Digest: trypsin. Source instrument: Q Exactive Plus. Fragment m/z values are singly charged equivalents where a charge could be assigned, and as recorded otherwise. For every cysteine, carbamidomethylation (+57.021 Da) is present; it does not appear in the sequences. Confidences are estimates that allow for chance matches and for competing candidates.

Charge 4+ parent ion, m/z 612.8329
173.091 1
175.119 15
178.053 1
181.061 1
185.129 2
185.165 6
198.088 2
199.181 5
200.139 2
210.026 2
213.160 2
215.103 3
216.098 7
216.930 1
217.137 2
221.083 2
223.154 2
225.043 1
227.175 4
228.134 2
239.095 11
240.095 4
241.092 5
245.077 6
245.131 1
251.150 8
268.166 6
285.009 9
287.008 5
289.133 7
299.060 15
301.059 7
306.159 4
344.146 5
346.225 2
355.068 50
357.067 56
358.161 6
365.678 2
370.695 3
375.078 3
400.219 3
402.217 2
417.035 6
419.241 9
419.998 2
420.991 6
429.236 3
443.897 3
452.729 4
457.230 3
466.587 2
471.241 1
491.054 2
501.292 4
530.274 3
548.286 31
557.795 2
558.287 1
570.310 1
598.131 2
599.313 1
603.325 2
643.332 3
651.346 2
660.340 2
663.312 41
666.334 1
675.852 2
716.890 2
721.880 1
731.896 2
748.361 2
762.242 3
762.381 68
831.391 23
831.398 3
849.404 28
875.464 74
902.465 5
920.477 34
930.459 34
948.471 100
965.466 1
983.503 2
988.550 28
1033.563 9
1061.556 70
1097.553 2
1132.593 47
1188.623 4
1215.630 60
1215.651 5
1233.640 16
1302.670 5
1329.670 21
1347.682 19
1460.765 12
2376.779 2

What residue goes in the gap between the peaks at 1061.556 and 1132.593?
Peak-to-peak difference 71.037; matches alanine (A), residue mass 71.037.

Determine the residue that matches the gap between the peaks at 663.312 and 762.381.
Peak-to-peak difference 99.069; matches valine (V), residue mass 99.068.

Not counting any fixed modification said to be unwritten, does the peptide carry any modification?
Nope.

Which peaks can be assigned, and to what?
{"175.12": "y1", "306.16": "y2", "419.24": "y3", "548.29": "y4", "663.31": "y5", "762.38": "y6", "875.46": "y7", "988.55": "y8", "251.15": "b2", "501.29": "b4", "748.36": "b6", "849.40": "b7", "948.47": "b8", "1061.56": "b9", "1132.59": "b10", "1233.64": "b11", "1347.68": "b12", "1460.77": "b13", "289.13": "y2-NH3", "402.22": "y3-NH3", "530.27": "y4-H2O", "429.24": "y7-H2O++", "346.23": "b3-H2O", "570.31": "b5-H2O", "365.68": "b6-H2O++", "831.39": "b7-H2O", "930.46": "b8-H2O", "557.80": "b10-H2O++", "1215.63": "b11-H2O", "1329.67": "b12-H2O", "721.88": "b13-H2O++", "223.15": "a2", "920.48": "a8", "1033.56": "a9", "173.09": "int AT", "185.13": "int IA", "185.17": "int VI-CO", "198.09": "int TN-H2O", "199.18": "int LL-CO", "200.14": "int NI-CO", "213.16": "int VI", "215.10": "int VD", "216.10": "int TN", "217.14": "int IM-CO", "227.18": "int LL", "228.13": "int NI", "245.08": "int DE", "245.13": "int IM", "344.15": "int VDE", "358.16": "int DEI", "400.22": "int IATN", "457.23": "int LVDE"}

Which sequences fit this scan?
HLLHSCTVIATNILLVDEIMR
P(correct): 0.99

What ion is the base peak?
The ion b8 gives the peak at m/z 948.471; it corresponds to the first 8 residues (HLLHSCTV), charge 1+.

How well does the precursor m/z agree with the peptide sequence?
Calculated m/z: 612.8330; error: -0.2 ppm.